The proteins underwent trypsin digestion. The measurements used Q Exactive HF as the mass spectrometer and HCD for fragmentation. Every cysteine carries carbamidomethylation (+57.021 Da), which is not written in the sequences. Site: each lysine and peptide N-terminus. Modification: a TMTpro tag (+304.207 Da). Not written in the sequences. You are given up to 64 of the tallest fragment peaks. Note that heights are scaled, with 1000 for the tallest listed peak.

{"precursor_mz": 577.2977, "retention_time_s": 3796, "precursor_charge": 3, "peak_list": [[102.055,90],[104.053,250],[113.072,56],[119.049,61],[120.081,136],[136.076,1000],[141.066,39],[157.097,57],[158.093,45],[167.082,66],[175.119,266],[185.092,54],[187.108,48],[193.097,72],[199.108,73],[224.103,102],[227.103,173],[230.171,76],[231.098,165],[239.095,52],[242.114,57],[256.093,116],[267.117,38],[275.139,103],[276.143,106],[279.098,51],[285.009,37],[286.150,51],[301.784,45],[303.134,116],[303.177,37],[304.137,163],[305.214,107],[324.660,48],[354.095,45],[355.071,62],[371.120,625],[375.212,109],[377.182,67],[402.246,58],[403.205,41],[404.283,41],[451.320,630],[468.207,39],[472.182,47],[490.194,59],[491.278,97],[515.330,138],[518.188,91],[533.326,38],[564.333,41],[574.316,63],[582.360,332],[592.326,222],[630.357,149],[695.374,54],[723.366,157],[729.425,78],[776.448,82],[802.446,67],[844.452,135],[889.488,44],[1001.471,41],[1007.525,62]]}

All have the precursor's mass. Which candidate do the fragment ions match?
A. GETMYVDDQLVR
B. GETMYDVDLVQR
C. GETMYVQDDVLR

B. Ion types: b and y; matched: 8 for A, 11 for B and 6 for C.

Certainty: high
Ion assignments: 136.076 is Imm-Y, 175.119 is y(1), 104.053 is Imm-M, 592.326 is b(3), 723.366 is b(4), 630.357 is y(5), 515.330 is y(4), 844.452 is y(7), 305.214 is whole tag, 491.278 is b(2), 102.055 is Imm-E, 729.425 is y(6), 574.316 is b(3)-H2O, 1007.525 is y(8), 402.246 is y(3), 695.374 is a(4), 286.150 is y(2)-NH3, 158.093 is y(1)-NH3, 564.333 is a(3), 303.177 is y(2)